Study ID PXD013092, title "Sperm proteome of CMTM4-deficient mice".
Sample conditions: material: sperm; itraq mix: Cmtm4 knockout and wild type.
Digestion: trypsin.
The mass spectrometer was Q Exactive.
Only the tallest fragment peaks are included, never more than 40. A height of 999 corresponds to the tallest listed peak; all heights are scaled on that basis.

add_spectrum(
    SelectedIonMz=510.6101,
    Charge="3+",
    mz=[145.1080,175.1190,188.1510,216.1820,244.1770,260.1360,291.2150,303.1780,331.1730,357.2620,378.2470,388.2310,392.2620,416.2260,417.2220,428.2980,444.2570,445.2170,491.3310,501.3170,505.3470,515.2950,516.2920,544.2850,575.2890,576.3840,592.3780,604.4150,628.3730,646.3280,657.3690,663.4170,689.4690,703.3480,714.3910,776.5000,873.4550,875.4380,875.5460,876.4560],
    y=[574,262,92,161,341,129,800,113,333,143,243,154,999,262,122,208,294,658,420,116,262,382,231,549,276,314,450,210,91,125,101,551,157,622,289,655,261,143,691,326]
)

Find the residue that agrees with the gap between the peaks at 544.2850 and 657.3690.
They sit 113.0840 apart, and that matches leucine or isoleucine (L/I) (residue mass 113.0841).

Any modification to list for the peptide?
Yes (an iTRAQ 4-plex tag on the N-terminus).

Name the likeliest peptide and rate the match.
(itraq4)-DGQVIGIGAGQQSR [0.99]

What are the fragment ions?
145.1080 intact tag; 175.1190 y1+; 260.1360 b1+; 417.2220 a3+; 445.2170 b3+; 516.2920 a4+; 544.2850 b4+; 575.2890 y5+; 646.3280 y6+; 657.3690 b5+; 703.3480 y7+; 714.3910 b6+; 873.4550 y9+

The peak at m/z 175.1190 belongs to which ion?
m/z: 175.1190 | Ion: y1+ | Description: the last residue (R), charge 1+

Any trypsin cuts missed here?
Zero.

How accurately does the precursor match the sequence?
Theory gives m/z 510.6099; the error is then +0.3 ppm.